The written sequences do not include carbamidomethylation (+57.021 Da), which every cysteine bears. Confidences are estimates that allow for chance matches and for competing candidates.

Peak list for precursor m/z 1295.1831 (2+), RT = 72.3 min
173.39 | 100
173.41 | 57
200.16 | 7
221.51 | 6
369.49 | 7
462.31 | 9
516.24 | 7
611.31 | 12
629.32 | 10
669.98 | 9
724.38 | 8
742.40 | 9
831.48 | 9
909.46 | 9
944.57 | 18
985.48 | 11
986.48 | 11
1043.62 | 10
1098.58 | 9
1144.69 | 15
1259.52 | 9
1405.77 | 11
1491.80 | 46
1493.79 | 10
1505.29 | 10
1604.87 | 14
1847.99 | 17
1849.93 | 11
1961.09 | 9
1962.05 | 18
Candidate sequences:
- ADVQ(+0.98)TLLDQISEMTVIELSELLK | 0.80
Neutral mass: 2588.352 Da
Marked peaks: 831.48: y7, 944.57: y8, 1043.62: y9, 1144.69: y10, 1491.80: y13, 1604.87: y14, 1847.99: y16, 516.24: b5, 629.32: b6, 742.40: b7, 985.48: b9, 1098.58: b10, 611.31: b6-H2O, 724.38: b7-H2O, 986.48: b9 isotope

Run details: Sample organism: Ferrimicrobium acidiphilum DSM 19497. Recorded for this sample: run type: fraction series; strain: DSM 19497; material: cells; fraction: basic reverse phase fraction 03. The digesting enzyme was trypsin. Setup: Orbitrap Fusion, HCD.